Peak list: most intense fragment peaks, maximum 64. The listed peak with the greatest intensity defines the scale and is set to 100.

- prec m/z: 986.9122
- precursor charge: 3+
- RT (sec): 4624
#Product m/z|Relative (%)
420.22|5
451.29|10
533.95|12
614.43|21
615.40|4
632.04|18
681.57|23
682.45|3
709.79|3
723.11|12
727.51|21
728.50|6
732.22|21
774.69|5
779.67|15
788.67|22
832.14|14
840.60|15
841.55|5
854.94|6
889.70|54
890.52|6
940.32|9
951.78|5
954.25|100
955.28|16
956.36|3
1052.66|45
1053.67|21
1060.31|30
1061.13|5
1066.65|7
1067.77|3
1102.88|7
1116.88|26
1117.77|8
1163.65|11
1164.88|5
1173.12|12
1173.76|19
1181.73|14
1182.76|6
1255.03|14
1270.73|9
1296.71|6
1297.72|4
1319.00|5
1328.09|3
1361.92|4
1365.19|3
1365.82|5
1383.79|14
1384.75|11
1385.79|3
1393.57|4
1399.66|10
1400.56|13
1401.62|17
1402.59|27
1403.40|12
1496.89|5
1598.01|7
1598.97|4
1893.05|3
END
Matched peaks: b12++ (954.25); b11++ (889.70); y6 (1052.66); b14++ (1060.31); b15++ (1116.88); b7++ (681.57); b9++ (788.67); y2 (614.43); b8++ (732.22); y3 (727.51); y6 M+1 (1053.67); b6++ (632.04); y4 (840.60); b9-H2O++ (779.67); b10++ (832.14); b17++ (1255.03); y9 (1383.79); y7 (1181.73); b8-H2O++ (723.11); b4++ (533.95); b16++ (1173.12); y9 M+1 (1384.75); y1 (451.29); y17++ (1270.73); b4 (1066.65); y11 (1598.01); y7 M+1 (1182.76); y8 (1296.71); y3 M+1 (728.50); y9-H2O (1365.82); y4 M+1 (841.55); y10 (1496.89); b1 (420.22); y2 M+1 (615.40); y11 M+1 (1598.97); b7 (1361.92); y8 M+1 (1297.72); b4 M+1 (1067.77); y14 (1893.05)
Interpretation: [+304.2071]-DLTK[+304.2071]PVVTISDEPDILYK[+304.2071]
Confidence: confident
Modified residues: a TMTpro tag on the N-terminus, a TMTpro tag on K4 and a TMTpro tag on K18
Formula: C117[13C]21H227N23[15N]6O40
Theoretical neutral mass: 2957.7147 Da
Mass error: +0.0 ppm
Bond coverage: 13 of 17

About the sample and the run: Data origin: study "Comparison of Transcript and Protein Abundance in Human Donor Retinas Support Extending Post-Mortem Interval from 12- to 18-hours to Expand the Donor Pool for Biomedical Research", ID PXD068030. Origin (species): Homo sapiens. Sample details: material: retina (macular punch inferior to fovea); mixed in multiplex: post-mortem interval 12 h and 18 h, 7 donors; fraction: high pH fraction 29% acetonitrile. Protease used: trypsin. Mass spectrometer: Orbitrap Eclipse. Fragmentation method: CID. The fragment scans are low resolution (about ±0.5 m/z).